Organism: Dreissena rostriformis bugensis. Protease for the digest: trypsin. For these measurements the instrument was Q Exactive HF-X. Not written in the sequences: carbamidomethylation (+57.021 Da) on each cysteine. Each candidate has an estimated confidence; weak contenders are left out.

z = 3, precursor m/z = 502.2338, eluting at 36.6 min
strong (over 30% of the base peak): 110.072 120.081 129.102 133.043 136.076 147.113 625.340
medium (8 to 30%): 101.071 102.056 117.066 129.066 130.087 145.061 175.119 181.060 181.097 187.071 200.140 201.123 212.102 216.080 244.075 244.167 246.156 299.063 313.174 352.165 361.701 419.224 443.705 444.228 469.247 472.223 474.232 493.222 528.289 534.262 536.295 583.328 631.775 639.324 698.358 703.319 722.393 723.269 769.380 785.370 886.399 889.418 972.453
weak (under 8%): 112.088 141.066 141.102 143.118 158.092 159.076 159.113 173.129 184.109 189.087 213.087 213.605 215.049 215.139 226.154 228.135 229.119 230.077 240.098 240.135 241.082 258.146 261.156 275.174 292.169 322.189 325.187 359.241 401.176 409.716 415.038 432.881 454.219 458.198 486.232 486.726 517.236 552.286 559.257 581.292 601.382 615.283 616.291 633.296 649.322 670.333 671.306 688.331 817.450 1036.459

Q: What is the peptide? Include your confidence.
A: GSPNIM(+15.99)SVSM(+15.99)GHGAK [near certain]

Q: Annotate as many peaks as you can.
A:
- 147.113: y1
- 275.174: y3
- 616.291: y6
- 352.165: y7++
- 454.219: y13+++
- 145.061: b2
- 469.247: b5
- 703.319: b7
- 889.418: b9
- 1036.459: b10
- 129.102: y1-H2O
- 130.087: y1-NH3
- 200.140: y2-H2O
- 201.123: y2-NH3
- 258.146: y3-NH3
- 639.324: y7-CH4SO
- 785.370: y8-NH3
- 552.286: b6-CH4SO
- 972.453: b10-CH4SO
- 117.066: a2
- 110.072: immonium H